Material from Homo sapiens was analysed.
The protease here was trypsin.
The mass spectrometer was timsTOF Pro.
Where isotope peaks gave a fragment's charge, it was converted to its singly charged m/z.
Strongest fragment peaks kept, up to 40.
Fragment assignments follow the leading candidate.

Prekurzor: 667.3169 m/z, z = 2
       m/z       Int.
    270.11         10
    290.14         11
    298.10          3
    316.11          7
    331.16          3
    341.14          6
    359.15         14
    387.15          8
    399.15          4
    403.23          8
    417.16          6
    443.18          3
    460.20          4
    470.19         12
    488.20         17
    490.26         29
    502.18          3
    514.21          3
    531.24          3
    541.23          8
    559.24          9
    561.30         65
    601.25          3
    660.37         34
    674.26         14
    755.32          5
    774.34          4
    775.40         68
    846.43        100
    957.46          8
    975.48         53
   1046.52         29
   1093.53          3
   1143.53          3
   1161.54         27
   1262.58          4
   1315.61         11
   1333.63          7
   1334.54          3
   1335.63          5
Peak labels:
- 290.14: y2
- 403.23: y3
- 490.26: y4
- 561.30: y5
- 660.37: y6
- 775.40: y7
- 846.43: y8
- 975.48: y9
- 1046.52: y10
- 1161.54: y11
- 1262.58: y12
- 359.15: b4
- 488.20: b5
- 559.24: b6
- 674.26: b7
- 957.46: y9-18
- 1143.53: y11-18
- 270.11: b3-18
- 341.14: b4-18
- 470.19: b5-18
- 541.23: b6-18
- 755.32: b8-18
- 331.16: a4
- 460.20: a5
- 531.24: a6
- 1333.63: p
- 316.11: DAE internal
- 387.15: DAEA internal
- 417.16: TDAE internal
Candidates:
#1 ATDAEADVASLN[Deamidated]R	0.99
Chemical formula: C53H88N16O24 | Precursor mass error: +2.6 ppm | Explained intensity: 93% | Bond coverage: 11 of 12 | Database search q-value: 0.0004